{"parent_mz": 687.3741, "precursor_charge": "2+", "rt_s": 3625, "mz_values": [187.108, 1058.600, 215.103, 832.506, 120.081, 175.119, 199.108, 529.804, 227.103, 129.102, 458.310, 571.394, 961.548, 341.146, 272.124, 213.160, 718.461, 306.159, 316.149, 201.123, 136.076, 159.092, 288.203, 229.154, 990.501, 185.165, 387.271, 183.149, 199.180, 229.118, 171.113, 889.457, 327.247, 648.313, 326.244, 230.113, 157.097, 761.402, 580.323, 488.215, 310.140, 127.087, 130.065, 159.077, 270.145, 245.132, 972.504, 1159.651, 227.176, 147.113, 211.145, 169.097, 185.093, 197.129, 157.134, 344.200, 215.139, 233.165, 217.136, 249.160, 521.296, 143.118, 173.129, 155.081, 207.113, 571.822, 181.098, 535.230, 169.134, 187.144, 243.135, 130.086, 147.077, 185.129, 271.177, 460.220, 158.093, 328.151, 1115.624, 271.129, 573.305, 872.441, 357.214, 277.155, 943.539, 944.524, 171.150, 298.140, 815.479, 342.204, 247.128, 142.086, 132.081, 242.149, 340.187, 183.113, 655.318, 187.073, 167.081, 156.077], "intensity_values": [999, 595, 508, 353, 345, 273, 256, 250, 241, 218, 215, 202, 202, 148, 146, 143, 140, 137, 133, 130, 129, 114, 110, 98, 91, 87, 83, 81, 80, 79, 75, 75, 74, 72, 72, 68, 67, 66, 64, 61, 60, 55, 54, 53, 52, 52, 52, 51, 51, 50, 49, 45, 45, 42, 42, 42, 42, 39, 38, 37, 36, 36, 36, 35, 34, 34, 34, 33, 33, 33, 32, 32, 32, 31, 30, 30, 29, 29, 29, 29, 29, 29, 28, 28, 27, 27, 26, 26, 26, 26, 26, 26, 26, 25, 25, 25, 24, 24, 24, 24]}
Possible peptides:
#1 DVTPENFLAVLR (confidence 99%)
Elemental formula: C62H100N16O19 | Mass error: -1.0 ppm | Matched intensity: 66% | Bonds covered: 10 of 11 | Protein match: Legumain (Lgmn, O89017) | Protein positions: 109-120 | Neutral mass: 1372.734 Da | Peptide ends: one end was not made by the enzyme | Order taken from the database: D1-V2
Matched peaks:
a(2): 187.108
y(9): 1058.600
b(2): 215.103
y(7): 832.506
imm. F: 120.081
y(1): 175.119
int TP: 199.108
y(9)++: 529.804
int PE: 227.103
y(4): 458.310
y(5): 571.394
y(8): 961.548
int PEN: 341.146
int VL: 213.160
y(6): 718.461
b(3): 316.149
int VT: 201.123
y(2): 288.203
int VL-CO: 185.165
y(3): 387.271
int AV: 171.113
y(10)++: 580.323
int PENF: 488.215
int TPE-H2O: 310.140
y(10): 1159.651
int LA-CO: 157.134
y(9)-NH3++: 521.296
int AV-CO: 143.118
int VT-CO: 173.129
int TP-H2O: 181.098
int LA: 185.129
y(2)-NH3: 271.177
y(1)-NH3: 158.093
int TPE: 328.151
y(8)-H2O: 943.539
y(8)-NH3: 944.524
b(3)-H2O: 298.140
y(7)-NH3: 815.479
int VT-H2O: 183.113

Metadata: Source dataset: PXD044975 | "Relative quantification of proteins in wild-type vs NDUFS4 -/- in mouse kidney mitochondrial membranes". organism=Mus musculus. The sample: material: kidney mitochondrial membranes; genotype: wild type; health: healthy; time: age 4-5 weeks. Digestion was done with trypsin. MS2 spectra: HCD, acquired on Q Exactive HF.